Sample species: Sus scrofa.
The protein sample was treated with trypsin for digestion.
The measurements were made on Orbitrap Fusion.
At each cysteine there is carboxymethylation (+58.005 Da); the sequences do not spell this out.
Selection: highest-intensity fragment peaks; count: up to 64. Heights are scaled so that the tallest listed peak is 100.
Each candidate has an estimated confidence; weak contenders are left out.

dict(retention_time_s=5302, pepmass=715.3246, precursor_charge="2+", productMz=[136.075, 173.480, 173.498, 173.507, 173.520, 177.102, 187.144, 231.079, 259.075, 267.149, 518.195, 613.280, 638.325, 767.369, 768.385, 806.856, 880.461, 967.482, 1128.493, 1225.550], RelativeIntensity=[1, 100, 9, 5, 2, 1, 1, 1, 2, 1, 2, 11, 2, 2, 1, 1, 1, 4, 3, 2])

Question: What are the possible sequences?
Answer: GFPCSLENTFTR
Estimated confidence: high, 99%

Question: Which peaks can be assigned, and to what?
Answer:
a2 177.102
y10++ 613.280
y5 638.325
y6 767.369
y7 880.461
y8 967.482
y9 1128.493
y10 1225.550